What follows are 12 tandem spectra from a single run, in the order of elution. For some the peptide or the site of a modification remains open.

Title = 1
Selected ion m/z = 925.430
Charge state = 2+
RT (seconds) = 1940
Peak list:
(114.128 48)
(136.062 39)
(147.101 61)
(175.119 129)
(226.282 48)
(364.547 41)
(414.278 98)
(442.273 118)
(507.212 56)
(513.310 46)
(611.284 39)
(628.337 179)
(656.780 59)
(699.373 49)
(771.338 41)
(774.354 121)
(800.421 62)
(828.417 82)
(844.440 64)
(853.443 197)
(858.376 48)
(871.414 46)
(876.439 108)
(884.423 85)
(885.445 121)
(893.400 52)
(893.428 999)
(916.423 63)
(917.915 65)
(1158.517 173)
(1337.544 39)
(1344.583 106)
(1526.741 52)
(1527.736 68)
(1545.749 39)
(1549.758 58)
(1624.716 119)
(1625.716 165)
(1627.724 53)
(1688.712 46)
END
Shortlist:
1. (tmtpro)-HADAEM(ox)TGY(ph)VVTR, probability 98%
Backbone bonds with an ion: 7 of 12 | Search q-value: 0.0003 | Residues the ladder does not order: M6-T7, G8-T12
Ions assigned:
893.43 prec-64^2
628.34 b3
1158.52 y10-64
175.12 y1
774.35 y6
442.27 b1
876.44 prec-98^2
1344.58 y12-64
414.28 a1
828.42 b5
916.42 prec-18^2
800.42 a5
699.37 b4
858.38 y7-17
513.31 b2
1337.54 y11

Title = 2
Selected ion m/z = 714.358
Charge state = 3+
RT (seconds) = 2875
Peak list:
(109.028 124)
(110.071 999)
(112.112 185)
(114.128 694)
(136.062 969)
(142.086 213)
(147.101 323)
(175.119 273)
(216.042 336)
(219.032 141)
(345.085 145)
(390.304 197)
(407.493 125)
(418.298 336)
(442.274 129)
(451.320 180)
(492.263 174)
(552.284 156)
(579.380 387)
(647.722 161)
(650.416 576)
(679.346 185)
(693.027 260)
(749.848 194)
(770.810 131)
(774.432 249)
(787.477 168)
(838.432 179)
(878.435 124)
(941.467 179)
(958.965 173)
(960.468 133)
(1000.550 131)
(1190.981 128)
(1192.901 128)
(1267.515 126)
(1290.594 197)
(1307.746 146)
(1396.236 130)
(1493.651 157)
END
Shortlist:
1. (tmtpro)-LM(ox)TGDTY(ph)TAHAGAK(tmtpro), probability 80%
Ions assigned:
110.07 Imm-H
650.42 y4
579.38 y3
418.30 b1
216.04 Imm-Y(ph)
693.03 prec-64^3
774.43 b5-64
1290.59 b9-64
390.30 a1
451.32 y1
838.43 b5
787.48 y5

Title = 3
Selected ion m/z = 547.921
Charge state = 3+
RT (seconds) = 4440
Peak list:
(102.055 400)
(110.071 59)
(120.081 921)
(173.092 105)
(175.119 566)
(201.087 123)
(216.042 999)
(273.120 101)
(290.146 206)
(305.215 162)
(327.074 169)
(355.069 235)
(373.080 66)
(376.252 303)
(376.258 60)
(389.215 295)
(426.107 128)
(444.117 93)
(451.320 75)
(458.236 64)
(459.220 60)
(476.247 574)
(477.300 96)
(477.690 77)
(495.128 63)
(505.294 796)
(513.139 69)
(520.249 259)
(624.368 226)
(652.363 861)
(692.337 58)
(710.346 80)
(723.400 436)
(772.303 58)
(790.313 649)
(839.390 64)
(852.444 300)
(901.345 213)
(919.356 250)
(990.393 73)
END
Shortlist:
1. (tmtpro)-AEFAEY(ph)ASVDR, probability 99%
Backbone bonds with an ion: 9 of 10 | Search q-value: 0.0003 | Residues the ladder does not order: Y6-A7
Ions assigned:
216.04 Imm-Y(ph)
120.08 Imm-F
652.36 b3
505.29 b2
790.31 y6
476.25 y4
175.12 y1
723.40 b4
102.06 Imm-E
376.25 b1
852.44 b5
389.22 y3
919.36 y7
355.07 int. EY(ph)-18
624.37 a3
901.35 y7-18
290.15 y2
305.22 intact tag
426.11 int. AEY(ph)-18
201.09 int. AE
173.09 int. AE-28
273.12 y2-17
477.30 a2
444.12 int. AEY(ph)
990.39 y8
373.08 int. EY(ph)
458.24 y4-18
459.22 y4-17
772.30 y6-18

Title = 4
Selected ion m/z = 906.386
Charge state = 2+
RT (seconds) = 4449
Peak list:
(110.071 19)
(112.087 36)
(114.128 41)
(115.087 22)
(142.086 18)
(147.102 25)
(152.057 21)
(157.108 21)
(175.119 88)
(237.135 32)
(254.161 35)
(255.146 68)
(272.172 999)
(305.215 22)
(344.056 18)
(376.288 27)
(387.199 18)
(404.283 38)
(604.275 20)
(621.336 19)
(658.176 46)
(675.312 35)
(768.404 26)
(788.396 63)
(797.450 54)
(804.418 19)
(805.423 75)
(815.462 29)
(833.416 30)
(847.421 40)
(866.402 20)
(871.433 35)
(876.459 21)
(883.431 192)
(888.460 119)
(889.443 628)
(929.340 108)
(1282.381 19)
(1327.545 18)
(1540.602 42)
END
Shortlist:
1. (tmtpro)-VGC(cam)FDPY(ph)SDDPR, probability 95%
Backbone bonds with an ion: 7 of 11 | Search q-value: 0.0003 | Residues the ladder does not order: G2-C3, P6-D9
Ions assigned:
272.17 y2
883.43 b5
929.34 y7
175.12 y1
255.15 y2-17
658.18 int. PY(ph)SDD
1540.60 b10
404.28 b1
112.09 Imm-R-17
254.16 y2-18
376.29 a1
768.40 b4
305.22 intact tag
157.11 y1-18
621.34 b3
387.20 y3

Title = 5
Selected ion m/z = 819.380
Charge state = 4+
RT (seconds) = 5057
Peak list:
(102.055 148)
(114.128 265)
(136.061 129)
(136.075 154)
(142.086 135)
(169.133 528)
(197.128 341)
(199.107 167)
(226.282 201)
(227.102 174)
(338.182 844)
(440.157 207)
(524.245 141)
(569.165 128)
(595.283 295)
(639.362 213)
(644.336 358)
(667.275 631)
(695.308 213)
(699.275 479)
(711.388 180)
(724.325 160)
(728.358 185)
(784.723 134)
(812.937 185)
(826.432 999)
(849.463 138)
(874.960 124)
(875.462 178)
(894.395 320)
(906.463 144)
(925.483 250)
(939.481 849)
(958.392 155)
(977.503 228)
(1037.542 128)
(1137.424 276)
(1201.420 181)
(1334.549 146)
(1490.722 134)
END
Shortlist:
1. (tmtpro)-AELSYRGPVSGTEPEPVY(ph)SM(ox)EAADYR, probability 90%
Backbone bonds with an ion: 11 of 25 | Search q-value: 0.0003 | Residues the ladder does not order: A1-V9, S10-G11, T12-E13, P16-V17, S19-M20, A23-D24, Y25-R26
Ions assigned:
826.43 b13^2
939.48 b15^2
338.18 y2
667.28 y11-64^2
169.13 int. PV-28
699.28 y11^2
197.13 int. PV
894.40 y8-64
595.28 y5
1137.42 y9-64
639.36 b9^2
440.16 int. PVY(ph)
1201.42 y9
711.39 b11^2
875.46 b14^2 13C
227.10 int. EP
199.11 int. EP-28
724.33 y6
958.39 y8
136.08 Imm-Y
102.06 Imm-E
524.25 y4
1037.54 b17^2
874.96 b14^2

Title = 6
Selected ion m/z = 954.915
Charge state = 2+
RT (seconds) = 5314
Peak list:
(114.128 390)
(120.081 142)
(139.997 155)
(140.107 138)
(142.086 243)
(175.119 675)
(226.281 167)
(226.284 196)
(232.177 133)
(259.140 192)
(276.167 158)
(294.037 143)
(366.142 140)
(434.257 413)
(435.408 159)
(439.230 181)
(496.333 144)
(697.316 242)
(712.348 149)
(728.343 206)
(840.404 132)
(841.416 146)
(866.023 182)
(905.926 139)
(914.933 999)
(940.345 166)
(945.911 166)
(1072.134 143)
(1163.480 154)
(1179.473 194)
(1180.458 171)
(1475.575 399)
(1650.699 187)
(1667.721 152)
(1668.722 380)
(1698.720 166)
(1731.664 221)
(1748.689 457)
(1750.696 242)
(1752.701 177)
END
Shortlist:
1. (tmtpro)-EDYTRY(ph)NQLS(ph)R, probability 65%
2. (tmtpro)-EDYT(ph)RY(ph)NQLSR, probability 15%
3. (tmtpro)-EDY(ph)TRY(ph)NQLSR, probability 5%
4. (tmtpro)-EDYT(ph)RYNQLS(ph)R, probability 5%
Ions assigned (top candidate):
175.12 y1
434.26 b1
1475.58 y10
1179.47 y8-18
1180.46 y8-17
945.91 prec-18^2
712.35 b3
905.93 prec-98^2

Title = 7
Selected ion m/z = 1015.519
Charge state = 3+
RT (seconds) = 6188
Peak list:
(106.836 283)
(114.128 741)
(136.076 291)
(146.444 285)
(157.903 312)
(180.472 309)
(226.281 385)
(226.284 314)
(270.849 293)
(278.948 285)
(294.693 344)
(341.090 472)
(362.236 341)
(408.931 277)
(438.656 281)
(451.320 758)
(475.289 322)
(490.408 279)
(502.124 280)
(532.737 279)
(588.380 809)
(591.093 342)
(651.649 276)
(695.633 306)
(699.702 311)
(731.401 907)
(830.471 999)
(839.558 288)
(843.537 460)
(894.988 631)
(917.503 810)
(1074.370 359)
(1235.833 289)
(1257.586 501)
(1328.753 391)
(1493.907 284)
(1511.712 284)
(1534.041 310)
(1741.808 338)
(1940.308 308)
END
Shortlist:
1. (tmtpro)-GGPGSAVSPY(ph)PTFNPSSDVAALHK(tmtpro), probability 90%
Backbone bonds with an ion: 9 of 23 | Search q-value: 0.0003 | Residues the ladder does not order: G2-A6, P9-Y10, P11-N14, P15-V19, A20-L22
Ions assigned:
830.47 b7
731.40 b6
917.50 b8
588.38 y2
451.32 y1
1257.59 b10
341.09 int. PY(ph)
843.54 y5
1328.75 y10
294.69 y2^2
362.24 b1
136.08 Imm-Y

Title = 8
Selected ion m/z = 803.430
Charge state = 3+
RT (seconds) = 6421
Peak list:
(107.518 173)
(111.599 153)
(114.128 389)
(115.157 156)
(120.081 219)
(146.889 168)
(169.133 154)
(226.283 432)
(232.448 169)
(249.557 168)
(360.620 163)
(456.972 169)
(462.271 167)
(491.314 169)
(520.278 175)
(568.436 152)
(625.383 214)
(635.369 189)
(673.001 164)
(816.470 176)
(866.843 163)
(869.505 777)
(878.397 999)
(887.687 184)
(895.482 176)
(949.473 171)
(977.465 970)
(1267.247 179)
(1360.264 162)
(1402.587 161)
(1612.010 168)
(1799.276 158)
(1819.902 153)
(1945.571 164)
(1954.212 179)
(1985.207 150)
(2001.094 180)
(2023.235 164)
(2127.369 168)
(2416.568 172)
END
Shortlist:
1. (tmtpro)-VSSGY(ph)VPPPVATPFSSK(tmtpro), probability 90%
Backbone bonds with an ion: 6 of 16 | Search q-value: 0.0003 | Residues the ladder does not order: V1-S2, S3-G4, P7-T12, P13-F14, S15-K17
Ions assigned:
878.40 b5
977.47 b6
869.51 y5
120.08 Imm-F
625.38 y3
635.37 b4
949.47 a6
491.31 b2
462.27 int. PPPVA

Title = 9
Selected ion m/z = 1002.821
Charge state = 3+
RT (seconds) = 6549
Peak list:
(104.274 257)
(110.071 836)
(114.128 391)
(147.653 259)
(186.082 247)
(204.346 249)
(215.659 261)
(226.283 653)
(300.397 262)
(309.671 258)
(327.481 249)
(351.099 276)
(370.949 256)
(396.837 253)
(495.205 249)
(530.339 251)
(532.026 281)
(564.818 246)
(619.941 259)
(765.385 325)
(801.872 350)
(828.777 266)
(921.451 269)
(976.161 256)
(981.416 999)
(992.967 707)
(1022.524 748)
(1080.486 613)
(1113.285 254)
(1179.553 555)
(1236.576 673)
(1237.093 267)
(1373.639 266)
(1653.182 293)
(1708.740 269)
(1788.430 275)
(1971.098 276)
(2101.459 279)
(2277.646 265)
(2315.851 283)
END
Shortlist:
1. (tmtpro)-DDGMEEVVGHTQGPLDGSLY(ph)AK(tmtpro), probability 90%
Backbone bonds with an ion: 8 of 21 | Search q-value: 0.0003 | Residues the ladder does not order: D1-E6, T11-Q12, G13-D16, G17-L19, Y20-K22
Ions assigned:
981.42 b6
110.07 Imm-H
1022.52 y6
992.97 b16^2
1236.58 b9
1080.49 b7
1179.55 b8
801.87 b12^2
765.39 y3
1373.64 b10

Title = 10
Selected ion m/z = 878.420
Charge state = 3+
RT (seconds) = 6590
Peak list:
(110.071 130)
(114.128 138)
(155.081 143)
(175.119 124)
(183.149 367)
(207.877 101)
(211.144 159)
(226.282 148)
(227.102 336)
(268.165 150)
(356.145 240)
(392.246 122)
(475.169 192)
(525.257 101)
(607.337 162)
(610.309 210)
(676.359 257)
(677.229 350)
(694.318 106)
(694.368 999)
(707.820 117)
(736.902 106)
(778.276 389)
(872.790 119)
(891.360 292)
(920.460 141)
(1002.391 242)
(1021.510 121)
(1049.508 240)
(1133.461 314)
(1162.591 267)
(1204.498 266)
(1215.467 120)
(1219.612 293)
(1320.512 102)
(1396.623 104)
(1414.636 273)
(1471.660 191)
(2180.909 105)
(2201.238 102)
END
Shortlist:
1. (tmtpro)-SNTSPEELGPLANQLTSDY(ph)GR, probability 99%
Backbone bonds with an ion: 14 of 20 | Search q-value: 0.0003 | Residues the ladder does not order: N2-T3, P5-E6, P10-L11, N13-Q14, S17-D18, Y19-G20
Ions assigned:
694.37 b4
778.28 y6
183.15 int. PL-28
677.23 y5
227.10 int. PE
1133.46 y9
1219.61 b9
891.36 y7
1414.64 y12
1162.59 b8
1204.50 y10
676.36 b4-18
1002.39 y8-17
356.15 int. PEE
1049.51 b7
475.17 y3
1471.66 y13
607.34 b3
211.14 int. PL
268.17 int. LGP
155.08 int. GP
920.46 b6
175.12 y1
392.25 b1
1021.51 a7
707.82 y12^2
1396.62 y12-18

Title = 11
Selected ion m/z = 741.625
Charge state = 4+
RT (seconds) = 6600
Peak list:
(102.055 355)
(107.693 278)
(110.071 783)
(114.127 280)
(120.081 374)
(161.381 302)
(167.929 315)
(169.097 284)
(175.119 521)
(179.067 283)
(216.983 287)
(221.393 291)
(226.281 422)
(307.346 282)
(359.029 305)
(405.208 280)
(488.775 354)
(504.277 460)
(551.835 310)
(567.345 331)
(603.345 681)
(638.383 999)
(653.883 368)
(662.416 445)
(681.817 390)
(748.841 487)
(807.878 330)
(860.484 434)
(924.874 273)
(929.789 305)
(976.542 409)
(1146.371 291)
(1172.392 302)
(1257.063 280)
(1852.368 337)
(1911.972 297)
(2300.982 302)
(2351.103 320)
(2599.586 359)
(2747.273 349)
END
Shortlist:
1. (tmtpro)-VYAPASTLVDQPY(ph)ANEGTVVVTER, probability 70%
2. (tmtpro)-VYAPAS(ph)TLVDQPYANEGTVVVTER, probability 15%
Ions assigned (top candidate):
638.38 b3
603.35 y5
175.12 y1
748.84 y13-18^2
504.28 y4
860.48 y8
976.54 b7-18
102.06 Imm-E
567.35 b2
405.21 y3

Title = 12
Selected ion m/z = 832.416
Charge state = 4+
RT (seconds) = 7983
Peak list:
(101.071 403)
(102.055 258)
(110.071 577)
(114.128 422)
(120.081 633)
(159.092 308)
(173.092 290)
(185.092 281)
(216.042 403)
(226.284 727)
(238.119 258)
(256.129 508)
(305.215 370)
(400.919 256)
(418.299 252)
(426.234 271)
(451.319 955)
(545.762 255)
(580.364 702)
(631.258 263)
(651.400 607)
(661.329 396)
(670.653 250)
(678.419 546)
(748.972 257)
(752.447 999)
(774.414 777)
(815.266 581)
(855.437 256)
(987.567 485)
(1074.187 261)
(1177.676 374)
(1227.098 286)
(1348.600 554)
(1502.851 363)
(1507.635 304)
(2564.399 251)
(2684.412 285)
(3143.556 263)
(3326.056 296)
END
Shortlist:
1. (tmtpro)-Y(ph)ILNGGSEEWEDLTSAPSAAVTAEK(tmtpro), probability 90%
Backbone bonds with an ion: 7 of 24 | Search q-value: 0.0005 | Residues the ladder does not order: Y1-I2, N4-A16, P17-V21
Ions assigned:
752.45 y4
451.32 y1
774.41 b3
580.36 y2
651.40 y3
256.13 int. SAP
216.04 Imm-Y(ph)
661.33 b2
1177.68 y9
305.22 intact tag
159.09 Imm-W
426.23 int. PSAAV
102.06 Imm-E
238.12 int. SAP-18

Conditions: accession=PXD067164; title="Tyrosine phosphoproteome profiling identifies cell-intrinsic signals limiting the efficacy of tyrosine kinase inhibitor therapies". Sample origin: Homo sapiens. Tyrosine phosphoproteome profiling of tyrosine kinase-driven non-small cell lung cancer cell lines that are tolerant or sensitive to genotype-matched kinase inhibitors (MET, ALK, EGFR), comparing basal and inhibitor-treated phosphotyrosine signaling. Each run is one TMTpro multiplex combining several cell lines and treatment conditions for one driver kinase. Urea lysis, reduction/alkylation, trypsin digestion, C18 desalting, TMTpro labelling and pooling, anti-phosphotyrosine (4G10, PT-66) immunoprecipitation plus Fe-NTA enrichment; 140-min C18 nanoLC gradient, DDA on Orbitrap Exploris 480. Conditions of this sample: material: cultured cancer cells; medium: RPMI-1640 with 10% FBS; extract: phosphotyrosine peptide immunoprecipitation then Fe-NTA enrichment. Proteins were subjected to digestion with trypsin. Instrument and fragmentation method: Orbitrap Exploris 480, HCD.